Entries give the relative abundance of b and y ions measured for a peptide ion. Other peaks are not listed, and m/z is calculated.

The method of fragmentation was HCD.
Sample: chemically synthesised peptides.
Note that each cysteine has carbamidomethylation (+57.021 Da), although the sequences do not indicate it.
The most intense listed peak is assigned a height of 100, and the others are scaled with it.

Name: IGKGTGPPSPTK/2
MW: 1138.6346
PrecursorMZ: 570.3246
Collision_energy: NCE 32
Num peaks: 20
147.113 12 y1+
171.113 6 b2+
248.160 6 y2+
299.208 9 b3+
345.213 35 y3+
356.229 10 b4+
432.245 7 y4+
457.277 9 b5+
485.272 55 y10++
513.783 66 y11++
529.298 8 y5+
611.351 2 b7+
626.351 34 y6+
683.372 40 y7+
784.420 23 y8+
795.436 11 b9+
841.441 100 y9+
969.536 6 y10+
993.536 5 b11+
1026.558 16 y11+

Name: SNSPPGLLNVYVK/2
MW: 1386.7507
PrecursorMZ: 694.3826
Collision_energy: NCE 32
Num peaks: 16
147.113 12 y1+
202.082 26 b2+
246.181 7 y2+
289.114 10 b3+
409.245 7 y3+
501.803 27 y9++
508.313 3 y4+
550.329 100 y10++
593.845 2 y11++
622.356 6 y5+
735.440 7 y6+
848.524 3 y7+
905.545 11 y8+
1002.598 45 y9+
1099.651 17 y10+
1186.683 4 y11+

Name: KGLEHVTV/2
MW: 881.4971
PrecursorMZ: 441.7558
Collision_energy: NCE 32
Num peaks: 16
110.071 18 imm. H
118.086 11 y1+
186.124 2 b2+
219.134 62 y2+
283.158 28 b5++
299.208 2 b3+
318.202 2 y3+
332.692 13 b6++
383.216 24 b7++
428.250 11 b4+
455.261 5 y4+
565.309 100 b5+
664.378 34 b6+
697.388 1 y6+
754.409 10 y7+
765.425 6 b7+

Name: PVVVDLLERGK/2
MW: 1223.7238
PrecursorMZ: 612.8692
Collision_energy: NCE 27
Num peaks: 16
197.128 100 b2+
296.197 67 b3+
360.235 11 y3+
395.265 17 b4+
489.278 17 y4+
510.292 22 b5+
511.306 6 b9++
514.809 50 y9++
564.343 17 y10++
602.362 28 y5+
623.376 6 b6+
715.446 33 y6+
830.473 61 y7+
929.541 78 y8+
1028.610 94 y9+
1127.678 11 y10+